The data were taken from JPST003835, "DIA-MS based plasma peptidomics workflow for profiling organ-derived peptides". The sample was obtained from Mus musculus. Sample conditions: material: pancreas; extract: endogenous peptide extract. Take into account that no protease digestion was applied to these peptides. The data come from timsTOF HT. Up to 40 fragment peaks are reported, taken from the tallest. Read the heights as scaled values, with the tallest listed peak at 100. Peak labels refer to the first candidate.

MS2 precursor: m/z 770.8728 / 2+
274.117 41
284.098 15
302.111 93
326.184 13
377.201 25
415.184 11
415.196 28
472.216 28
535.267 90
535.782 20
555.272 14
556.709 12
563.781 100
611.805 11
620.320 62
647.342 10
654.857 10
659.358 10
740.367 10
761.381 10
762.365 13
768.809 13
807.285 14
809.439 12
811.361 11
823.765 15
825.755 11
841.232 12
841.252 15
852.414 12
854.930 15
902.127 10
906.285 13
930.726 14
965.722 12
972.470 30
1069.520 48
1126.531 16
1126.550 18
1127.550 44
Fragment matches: y3+ +TKE (377.201), y6+ +NGV (647.342), y7+ +N (761.381), y9+ +PN (972.470), y10+ +P (1069.520), y10++ (535.267), y11+ +G (1126.550), y11++ (563.781), y12++ +I (620.320), b2+ +DW (302.111), b3+ +I (415.196), b4+ +G (472.216), y11-NH3++ (555.272), y12-NH3++ (611.805), b2-H2O+ (284.098), a2+ (274.117), precursor-NH3++ (762.365)
Ranked matches:
  DWIGPPNNNGVTKE	near certain, 99%
Molecular formula: C67H101N19O23 | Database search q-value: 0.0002 | Precursor neutral mass: 1539.731 Da | Stretches of unproven order: D1-W2, P6-N7, N9-V11, T12-E14